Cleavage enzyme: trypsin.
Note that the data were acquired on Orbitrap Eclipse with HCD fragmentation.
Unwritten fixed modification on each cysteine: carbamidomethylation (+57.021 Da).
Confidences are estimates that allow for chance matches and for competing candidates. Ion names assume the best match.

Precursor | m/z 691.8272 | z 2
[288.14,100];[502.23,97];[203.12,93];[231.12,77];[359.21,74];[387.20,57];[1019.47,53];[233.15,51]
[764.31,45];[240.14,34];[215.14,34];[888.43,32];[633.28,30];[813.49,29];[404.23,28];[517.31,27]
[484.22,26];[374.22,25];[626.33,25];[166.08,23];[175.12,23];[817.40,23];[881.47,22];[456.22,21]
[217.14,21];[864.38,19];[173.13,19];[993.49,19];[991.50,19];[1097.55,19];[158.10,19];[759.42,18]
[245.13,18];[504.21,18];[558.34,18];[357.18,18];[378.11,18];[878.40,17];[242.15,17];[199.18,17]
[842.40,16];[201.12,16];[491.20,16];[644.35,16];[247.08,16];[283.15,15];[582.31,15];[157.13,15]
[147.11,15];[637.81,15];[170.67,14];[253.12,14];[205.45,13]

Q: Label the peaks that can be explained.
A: 233.15 y2, 231.12 b2, 288.14 b3, 387.20 b4, 626.33 b7, 888.43 b9, 1019.47 b10, 215.14 y2-H2O, 203.12 a2, 359.21 a4, 240.14 int. PAA, 378.11 int. DMM, 491.20 int. DMML, 502.23 int. PAAFD

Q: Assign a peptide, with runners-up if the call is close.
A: MVGVPAAFDMMLT (confident, 99%)

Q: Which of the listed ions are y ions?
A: y2.

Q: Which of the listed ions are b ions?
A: b2, b3, b4, b7, b9 and b10.

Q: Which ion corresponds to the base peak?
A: The ion b3 accounts for m/z 288.14: the first 3 residues (MVG), charge 1+.

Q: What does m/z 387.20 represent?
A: m/z: 387.20 | Ion: b4 | Description: the first 4 residues (MVGV), charge 1+